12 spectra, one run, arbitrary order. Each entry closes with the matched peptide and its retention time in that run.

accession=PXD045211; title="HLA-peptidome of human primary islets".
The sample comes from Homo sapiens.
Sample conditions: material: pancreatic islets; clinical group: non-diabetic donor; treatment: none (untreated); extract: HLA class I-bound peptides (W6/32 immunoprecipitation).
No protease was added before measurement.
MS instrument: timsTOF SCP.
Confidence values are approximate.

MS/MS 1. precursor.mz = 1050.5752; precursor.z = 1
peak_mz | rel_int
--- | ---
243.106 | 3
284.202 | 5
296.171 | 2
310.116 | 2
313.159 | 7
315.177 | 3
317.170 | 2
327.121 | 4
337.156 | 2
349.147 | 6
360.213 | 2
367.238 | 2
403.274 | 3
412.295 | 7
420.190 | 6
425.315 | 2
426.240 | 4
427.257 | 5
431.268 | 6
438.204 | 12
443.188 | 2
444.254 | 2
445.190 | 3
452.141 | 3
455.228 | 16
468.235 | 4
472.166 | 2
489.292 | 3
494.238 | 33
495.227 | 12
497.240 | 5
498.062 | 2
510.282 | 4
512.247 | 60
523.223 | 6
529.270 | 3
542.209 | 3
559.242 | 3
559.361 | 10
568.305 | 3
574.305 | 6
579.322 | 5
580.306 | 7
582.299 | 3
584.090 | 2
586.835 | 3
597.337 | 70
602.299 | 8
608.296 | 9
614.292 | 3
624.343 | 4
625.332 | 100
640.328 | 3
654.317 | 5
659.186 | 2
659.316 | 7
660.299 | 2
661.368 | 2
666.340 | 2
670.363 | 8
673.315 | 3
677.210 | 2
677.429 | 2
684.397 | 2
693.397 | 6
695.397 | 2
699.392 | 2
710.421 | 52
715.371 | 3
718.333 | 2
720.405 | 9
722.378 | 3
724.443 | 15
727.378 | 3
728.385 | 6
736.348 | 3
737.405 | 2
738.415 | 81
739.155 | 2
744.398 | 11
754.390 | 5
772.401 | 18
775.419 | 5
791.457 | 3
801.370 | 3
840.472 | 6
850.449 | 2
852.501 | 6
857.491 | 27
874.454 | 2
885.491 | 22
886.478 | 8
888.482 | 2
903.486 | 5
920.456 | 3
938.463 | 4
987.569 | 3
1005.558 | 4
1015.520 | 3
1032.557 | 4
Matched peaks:
y2+ +FF	313.16
y3+ +L	426.24
y6+ +KGL	724.44
y7+ +Q	852.50
b4+	455.23
b5+ +G	512.25
b6+ +L	625.33
b7+ +L	738.42
b8+ +F	885.49
b4-NH3+	438.20
b5-H2O+	494.24
b5-NH3+	495.23
b6-NH3+	608.30
b7-H2O+	720.41
a6+	597.34
a7+	710.42
a8+	857.49
prec-H2O+	1032.56
internal-GLL	284.20
internal-KGLL	412.30
internal-GLLF	431.27
Peptide call: (pyro)-QSQKGLLFF, firm, 99%
Recorded at 69.1 min

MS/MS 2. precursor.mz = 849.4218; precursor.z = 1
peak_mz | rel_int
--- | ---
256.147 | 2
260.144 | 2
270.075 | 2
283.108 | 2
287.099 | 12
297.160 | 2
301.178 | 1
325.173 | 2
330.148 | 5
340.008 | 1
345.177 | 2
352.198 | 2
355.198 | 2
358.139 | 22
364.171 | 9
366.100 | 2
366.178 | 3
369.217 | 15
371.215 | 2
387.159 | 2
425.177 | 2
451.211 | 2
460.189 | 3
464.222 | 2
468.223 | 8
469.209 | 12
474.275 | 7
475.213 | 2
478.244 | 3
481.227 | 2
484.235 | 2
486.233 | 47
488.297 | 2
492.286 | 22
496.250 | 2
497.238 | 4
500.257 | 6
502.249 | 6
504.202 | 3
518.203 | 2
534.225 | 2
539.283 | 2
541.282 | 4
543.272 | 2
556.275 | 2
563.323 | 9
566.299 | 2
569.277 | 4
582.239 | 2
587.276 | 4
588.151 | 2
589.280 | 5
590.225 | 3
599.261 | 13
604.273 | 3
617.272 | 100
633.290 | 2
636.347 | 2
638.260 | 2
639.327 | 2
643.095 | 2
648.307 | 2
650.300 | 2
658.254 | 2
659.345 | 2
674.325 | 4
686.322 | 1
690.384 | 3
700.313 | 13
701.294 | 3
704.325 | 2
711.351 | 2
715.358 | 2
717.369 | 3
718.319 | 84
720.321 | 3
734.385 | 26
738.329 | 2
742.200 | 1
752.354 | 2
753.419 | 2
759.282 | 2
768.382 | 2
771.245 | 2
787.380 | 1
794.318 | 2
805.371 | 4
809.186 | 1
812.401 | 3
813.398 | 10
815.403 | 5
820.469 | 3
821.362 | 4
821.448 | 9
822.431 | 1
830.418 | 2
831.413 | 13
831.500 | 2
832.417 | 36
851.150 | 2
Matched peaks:
y4+	492.29
y5+ +A	563.32
y7+ +GN	734.39
b3+ +DGN	287.10
b4+ +A	358.14
b5+ +K	486.23
b6+ +M	617.27
b7+ +T	718.32
y4-H2O+	474.28
b5-H2O+	468.22
b5-NH3+	469.21
b6-H2O+	599.26
b7-H2O+	700.31
b7-NH3+	701.29
a6+	589.28
internal-KM	260.14
Peptide call: DGNAKMTL, firm, 99%
Recorded at 31.3 min

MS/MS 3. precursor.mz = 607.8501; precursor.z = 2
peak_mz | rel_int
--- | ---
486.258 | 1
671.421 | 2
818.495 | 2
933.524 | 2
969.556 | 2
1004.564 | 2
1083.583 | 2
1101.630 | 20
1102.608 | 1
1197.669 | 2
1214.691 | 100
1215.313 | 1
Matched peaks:
y6+	671.42
y7+ +F	818.50
y8+ +D	933.52
y9+ +A	1004.56
y10+ +P	1101.63
b9+	969.56
b10+ +N	1083.58
prec+	1214.69
Peptide call: LPADFGRLVNL, firm, 98%
Recorded at 59.2 min

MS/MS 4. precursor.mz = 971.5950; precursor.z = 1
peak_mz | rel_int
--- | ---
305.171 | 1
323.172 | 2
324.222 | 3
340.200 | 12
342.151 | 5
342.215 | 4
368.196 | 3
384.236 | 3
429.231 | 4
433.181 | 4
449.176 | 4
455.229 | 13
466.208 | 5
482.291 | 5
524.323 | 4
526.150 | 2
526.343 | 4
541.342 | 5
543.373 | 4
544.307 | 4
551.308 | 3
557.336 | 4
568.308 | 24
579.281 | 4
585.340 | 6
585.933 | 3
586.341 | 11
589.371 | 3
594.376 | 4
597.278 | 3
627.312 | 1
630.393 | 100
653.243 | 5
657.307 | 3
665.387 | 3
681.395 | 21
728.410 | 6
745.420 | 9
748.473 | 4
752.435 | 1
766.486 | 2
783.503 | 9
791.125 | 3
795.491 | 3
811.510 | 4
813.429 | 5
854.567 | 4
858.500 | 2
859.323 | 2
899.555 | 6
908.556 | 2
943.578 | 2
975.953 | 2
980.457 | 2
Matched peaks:
y5+	543.37
y6+ +S	630.39
y7+ +D	745.42
y8+ +L	858.50
b3+ +ILD	342.22
b4+ +S	429.23
b5+ +R	585.34
b7+ +LI	811.51
y5-NH3+	526.34
y7-NH3+	728.41
b5-NH3+	568.31
b6-NH3+	681.40
a5+	557.34
a7+	783.50
Peptide call: ILDSRLIAA, firm, 99%
Recorded at 40.8 min

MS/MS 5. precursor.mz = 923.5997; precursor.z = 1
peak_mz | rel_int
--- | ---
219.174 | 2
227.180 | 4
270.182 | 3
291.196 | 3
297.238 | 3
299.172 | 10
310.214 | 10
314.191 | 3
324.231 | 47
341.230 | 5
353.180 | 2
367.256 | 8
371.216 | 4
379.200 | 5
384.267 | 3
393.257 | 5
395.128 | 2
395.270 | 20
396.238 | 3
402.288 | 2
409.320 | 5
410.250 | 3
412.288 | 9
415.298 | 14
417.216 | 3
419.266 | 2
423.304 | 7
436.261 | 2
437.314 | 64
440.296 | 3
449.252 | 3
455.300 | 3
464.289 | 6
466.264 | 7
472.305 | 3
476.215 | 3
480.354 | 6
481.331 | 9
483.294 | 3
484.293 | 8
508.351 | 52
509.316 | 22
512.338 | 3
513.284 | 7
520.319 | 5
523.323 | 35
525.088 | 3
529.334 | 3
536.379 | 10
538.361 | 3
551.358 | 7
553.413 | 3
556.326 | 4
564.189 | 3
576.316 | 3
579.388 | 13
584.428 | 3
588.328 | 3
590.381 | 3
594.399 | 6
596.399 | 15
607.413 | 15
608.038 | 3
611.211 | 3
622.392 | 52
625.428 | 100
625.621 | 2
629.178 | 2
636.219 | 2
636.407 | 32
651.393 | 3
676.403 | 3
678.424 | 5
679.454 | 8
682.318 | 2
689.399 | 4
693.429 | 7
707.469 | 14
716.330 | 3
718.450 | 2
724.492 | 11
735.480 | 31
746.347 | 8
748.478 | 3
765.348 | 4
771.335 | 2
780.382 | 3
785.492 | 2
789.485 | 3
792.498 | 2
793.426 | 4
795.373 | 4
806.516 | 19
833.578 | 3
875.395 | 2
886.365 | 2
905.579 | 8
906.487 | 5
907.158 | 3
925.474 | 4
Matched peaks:
y4+	415.30
y6+ +PI	625.43
y7+ +V	724.49
b3+ +AQV	299.17
b5+ +PI	509.32
b6+ +I	622.39
b7+ +L	735.48
b8+ +A	806.52
b4-NH3+	379.20
b7-NH3+	718.45
b8-NH3+	789.49
a6+	594.40
prec-H2O+	905.58
internal-VPI	310.21
internal-PII	324.23
internal-VPII	423.30
internal-PIIL	437.31
internal-PIILA	508.35
Peptide call: AQVPIILAV, firm, 98%
Recorded at 67.4 min

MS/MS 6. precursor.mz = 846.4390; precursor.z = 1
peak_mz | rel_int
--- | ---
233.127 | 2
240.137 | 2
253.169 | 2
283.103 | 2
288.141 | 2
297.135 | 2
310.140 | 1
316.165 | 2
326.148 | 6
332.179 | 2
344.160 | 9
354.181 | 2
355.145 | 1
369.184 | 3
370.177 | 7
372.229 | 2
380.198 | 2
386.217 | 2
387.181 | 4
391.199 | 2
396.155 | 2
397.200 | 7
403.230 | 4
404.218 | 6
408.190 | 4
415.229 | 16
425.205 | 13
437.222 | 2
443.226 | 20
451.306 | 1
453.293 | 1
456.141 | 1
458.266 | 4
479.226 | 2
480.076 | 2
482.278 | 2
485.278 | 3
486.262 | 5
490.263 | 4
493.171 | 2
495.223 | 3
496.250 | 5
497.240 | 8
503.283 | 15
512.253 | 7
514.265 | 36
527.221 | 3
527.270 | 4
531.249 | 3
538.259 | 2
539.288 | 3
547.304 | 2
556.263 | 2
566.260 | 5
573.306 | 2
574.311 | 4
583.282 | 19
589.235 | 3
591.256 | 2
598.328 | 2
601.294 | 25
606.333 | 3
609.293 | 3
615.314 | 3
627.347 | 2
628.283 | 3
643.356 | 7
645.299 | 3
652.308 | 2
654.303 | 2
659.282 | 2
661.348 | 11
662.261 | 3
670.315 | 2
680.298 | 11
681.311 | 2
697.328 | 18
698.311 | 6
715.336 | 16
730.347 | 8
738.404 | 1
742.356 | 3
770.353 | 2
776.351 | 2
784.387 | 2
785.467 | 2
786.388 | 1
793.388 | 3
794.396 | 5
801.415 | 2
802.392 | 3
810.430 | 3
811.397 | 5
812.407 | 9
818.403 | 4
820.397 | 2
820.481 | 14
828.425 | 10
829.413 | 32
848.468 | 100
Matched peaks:
y4+	404.22
y5+ +V	503.28
y6+ +A	574.31
y7+ +S	661.35
b4+	344.16
b5+ +V	443.23
b6+ +A	514.27
b7+ +S	601.29
b8+ +N	715.34
y4-NH3+	387.18
y5-H2O+	485.28
y5-NH3+	486.26
y7-H2O+	643.36
b4-H2O+	326.15
b5-H2O+	425.21
b6-H2O+	496.25
b6-NH3+	497.24
b7-H2O+	583.28
b8-H2O+	697.33
b8-NH3+	698.31
a4+	316.17
a5+	415.23
a7+	573.31
prec-H2O+	828.43
prec-NH3+	829.41
Peptide call: GQSAVASNI, firm, 99%
Recorded at 24.2 min

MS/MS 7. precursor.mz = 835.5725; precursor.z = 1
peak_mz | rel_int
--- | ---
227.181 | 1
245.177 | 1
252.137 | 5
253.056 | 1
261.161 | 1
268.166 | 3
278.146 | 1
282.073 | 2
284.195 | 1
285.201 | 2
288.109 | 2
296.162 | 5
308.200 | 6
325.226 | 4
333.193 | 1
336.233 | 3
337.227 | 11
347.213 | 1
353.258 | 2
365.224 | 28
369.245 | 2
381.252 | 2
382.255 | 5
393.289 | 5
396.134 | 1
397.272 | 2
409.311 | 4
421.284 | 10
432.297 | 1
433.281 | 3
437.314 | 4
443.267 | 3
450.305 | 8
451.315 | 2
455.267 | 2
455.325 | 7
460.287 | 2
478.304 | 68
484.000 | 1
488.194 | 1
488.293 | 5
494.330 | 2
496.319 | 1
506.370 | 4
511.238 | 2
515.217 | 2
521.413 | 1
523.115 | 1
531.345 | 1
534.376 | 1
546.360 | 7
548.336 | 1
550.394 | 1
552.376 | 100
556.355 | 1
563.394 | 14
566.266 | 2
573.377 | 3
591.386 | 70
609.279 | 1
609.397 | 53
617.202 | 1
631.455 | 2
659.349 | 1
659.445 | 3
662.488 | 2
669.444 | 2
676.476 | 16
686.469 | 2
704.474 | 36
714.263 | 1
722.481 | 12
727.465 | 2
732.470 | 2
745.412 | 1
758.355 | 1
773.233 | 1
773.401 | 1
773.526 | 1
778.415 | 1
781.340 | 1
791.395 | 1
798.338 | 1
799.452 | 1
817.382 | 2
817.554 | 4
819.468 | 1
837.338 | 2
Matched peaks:
y4+	455.33
y5+ +P	552.38
y6+ +G	609.40
y7+ +I	722.48
b2+ +LI	227.18
b3+ +G	284.20
b4+ +P	381.25
b5+ +P	478.30
b6+ +L	591.39
b7+ +L	704.47
y4-H2O+	437.31
b5-H2O+	460.29
b6-H2O+	573.38
b7-H2O+	686.47
a4+	353.26
a5+	450.31
a6+	563.39
a7+	676.48
prec-H2O+	817.55
internal-GPP	252.14
internal-IGP	268.17
internal-PPL	308.20
internal-IGPP	365.22
internal-PPLL	421.28
a5+ iso1	451.32
Peptide call: LIGPPLLI, good, 95%
Recorded at 71.7 min

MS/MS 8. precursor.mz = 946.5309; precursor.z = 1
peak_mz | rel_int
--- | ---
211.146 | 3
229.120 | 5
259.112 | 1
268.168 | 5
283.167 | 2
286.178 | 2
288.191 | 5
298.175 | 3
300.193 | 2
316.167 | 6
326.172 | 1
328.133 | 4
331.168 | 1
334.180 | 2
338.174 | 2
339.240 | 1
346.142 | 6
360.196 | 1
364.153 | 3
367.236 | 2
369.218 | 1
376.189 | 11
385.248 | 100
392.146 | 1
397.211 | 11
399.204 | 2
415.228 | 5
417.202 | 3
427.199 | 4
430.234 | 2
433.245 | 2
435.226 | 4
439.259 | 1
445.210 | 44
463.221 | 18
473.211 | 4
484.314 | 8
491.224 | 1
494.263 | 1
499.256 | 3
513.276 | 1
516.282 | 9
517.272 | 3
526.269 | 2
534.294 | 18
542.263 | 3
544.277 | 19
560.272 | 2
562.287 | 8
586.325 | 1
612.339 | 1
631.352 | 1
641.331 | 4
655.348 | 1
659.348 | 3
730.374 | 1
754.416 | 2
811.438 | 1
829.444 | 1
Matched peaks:
y3+ +LGV	288.19
y4+ +P	385.25
y5+ +V	484.31
b2+ +VE	229.12
b3+ +F	376.19
b4+ +S	463.22
b5+ +V	562.29
b6+ +P	659.35
b8+ +LG	829.44
y4-H2O+	367.24
b4-H2O+	445.21
b5-H2O+	544.28
b6-H2O+	641.33
b7-H2O+	754.42
b8-H2O+	811.44
a4+	435.23
a5+	534.29
a6+	631.35
internal-PL	211.15
internal-PLG	268.17
internal-FSV-H2O	316.17
internal-FSV	334.18
internal-EFS-H2O	346.14
internal-EFS	364.15
Peptide call: VEFSVPLGV, firm, 99%
Recorded at 64.3 min

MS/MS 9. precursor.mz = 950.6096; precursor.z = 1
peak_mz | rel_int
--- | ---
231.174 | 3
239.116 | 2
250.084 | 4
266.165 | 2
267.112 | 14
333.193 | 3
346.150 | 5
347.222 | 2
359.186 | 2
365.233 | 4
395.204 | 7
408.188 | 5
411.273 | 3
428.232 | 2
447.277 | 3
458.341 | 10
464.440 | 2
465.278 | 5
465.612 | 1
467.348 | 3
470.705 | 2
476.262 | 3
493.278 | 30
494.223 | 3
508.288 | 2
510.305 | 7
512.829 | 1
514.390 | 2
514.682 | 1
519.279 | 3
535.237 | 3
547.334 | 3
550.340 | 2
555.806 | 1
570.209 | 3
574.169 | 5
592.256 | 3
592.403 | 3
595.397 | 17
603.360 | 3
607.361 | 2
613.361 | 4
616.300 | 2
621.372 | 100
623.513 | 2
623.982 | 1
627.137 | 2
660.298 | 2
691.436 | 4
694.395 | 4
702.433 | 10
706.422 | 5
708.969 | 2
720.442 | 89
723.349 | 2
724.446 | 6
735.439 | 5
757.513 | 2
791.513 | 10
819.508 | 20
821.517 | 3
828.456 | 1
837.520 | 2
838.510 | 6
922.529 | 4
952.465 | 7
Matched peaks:
y2+ +VL	231.17
y4+ +KV	458.34
y5+ +H	595.40
y6+ +E	724.45
y7+ +L	837.52
b4+	493.28
b5+ +K	621.37
b6+ +V	720.44
b7+ +V	819.51
y6-H2O+	706.42
b5-H2O+	603.36
b6-H2O+	702.43
a4+	465.28
a7+	791.51
internal-EH-CO	239.12
internal-HK	266.17
internal-EH	267.11
internal-HKV	365.23
internal-EHK	395.20
internal-LEHK	508.29
Peptide call: LLEHKVVL, firm, 99%
Recorded at 36.8 min

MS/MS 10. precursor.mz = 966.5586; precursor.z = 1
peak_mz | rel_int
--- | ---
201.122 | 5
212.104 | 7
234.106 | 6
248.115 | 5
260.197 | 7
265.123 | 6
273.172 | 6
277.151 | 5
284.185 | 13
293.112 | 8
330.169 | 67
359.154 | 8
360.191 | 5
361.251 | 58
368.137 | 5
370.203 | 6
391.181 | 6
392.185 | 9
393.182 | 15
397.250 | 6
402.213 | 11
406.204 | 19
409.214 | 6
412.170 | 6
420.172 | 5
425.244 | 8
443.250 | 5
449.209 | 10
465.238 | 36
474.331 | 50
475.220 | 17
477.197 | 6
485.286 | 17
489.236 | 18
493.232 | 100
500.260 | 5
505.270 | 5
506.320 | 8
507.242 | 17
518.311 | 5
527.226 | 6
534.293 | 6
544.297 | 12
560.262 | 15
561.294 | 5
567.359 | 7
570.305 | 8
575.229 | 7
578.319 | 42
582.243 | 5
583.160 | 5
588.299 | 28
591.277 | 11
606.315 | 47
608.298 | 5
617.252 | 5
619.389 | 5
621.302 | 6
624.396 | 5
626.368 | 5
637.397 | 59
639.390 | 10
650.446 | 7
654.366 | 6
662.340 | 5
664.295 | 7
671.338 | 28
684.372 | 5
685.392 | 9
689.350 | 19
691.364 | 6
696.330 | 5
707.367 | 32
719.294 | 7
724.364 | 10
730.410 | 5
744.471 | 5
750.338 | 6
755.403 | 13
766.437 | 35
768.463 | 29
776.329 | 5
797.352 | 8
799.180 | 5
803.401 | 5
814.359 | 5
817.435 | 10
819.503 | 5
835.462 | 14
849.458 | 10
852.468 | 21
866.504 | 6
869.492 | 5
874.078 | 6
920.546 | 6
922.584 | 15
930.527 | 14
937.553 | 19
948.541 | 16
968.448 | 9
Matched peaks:
y2+ +KL	260.20
y3+ +T	361.25
y4+ +I	474.33
y5+ +Y	637.40
y6+ +E	766.44
b2+ +TV	201.12
b3+ +E	330.17
b4+ +Y	493.23
b5+ +I	606.32
b6+ +T	707.37
b7+ +K	835.46
y5-H2O+	619.39
b4-H2O+	475.22
b5-H2O+	588.30
b6-H2O+	689.35
b7-H2O+	817.44
a4+	465.24
a5+	578.32
prec-H2O+	948.54
internal-EY-CO	265.12
internal-YI	277.15
internal-EY	293.11
internal-VEY	392.19
internal-EYI	406.20
internal-VEYI	505.27
internal-EYIT	507.24
Peptide call: TVEYITKL, firm, 99%
Recorded at 27.9 min

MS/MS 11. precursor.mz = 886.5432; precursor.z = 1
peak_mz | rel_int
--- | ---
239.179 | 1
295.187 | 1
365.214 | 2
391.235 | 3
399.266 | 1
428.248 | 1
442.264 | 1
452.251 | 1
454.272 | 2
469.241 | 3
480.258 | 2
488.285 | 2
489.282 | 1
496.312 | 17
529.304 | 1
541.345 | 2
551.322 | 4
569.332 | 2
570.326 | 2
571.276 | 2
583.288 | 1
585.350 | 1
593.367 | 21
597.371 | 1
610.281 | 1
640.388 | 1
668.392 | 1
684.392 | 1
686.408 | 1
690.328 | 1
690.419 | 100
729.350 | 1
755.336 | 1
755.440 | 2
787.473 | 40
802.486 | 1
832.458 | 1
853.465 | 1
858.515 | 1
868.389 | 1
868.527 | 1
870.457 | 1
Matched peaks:
y4+	399.27
y5+ +P	496.31
y6+ +P	593.37
y7+ +P	690.42
y8+ +P	787.47
b4+	391.24
b5+ +P	488.29
b6+ +P	585.35
b7+ +V	684.39
b8+ +A	755.44
prec-H2O+	868.53
internal-PPVA	365.21
b5+ iso1	489.28
Peptide call: VPPPPPVAL, firm, 99%
Recorded at 49.3 min

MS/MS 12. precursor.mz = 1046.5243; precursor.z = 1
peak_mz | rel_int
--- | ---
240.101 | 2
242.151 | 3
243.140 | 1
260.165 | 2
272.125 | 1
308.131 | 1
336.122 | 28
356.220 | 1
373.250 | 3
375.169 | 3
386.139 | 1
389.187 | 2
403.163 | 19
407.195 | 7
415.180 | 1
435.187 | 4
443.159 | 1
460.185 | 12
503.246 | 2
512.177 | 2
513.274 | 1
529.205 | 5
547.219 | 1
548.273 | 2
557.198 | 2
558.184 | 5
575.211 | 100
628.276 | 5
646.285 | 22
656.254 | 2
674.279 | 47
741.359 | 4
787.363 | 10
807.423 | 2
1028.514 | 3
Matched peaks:
y2+ +QI	260.17
y3+ +L	373.25
y7+	807.42
b2+ +(pyro)-QQ	240.10
b3+ +Y	403.16
b4+ +G	460.19
b5+ +D	575.21
b6+ +V	674.28
b7+ +L	787.36
y2-H2O+	242.15
b4-NH3+	443.16
b5-H2O+	557.20
b5-NH3+	558.18
a3+	375.17
a5+	547.22
a6+	646.29
prec-H2O+	1028.51
internal-GDV	272.13
internal-YGD	336.12
internal-YGDV	435.19
Peptide call: (pyro)-QQYGDVLQI, firm, 99%
Recorded at 68.9 min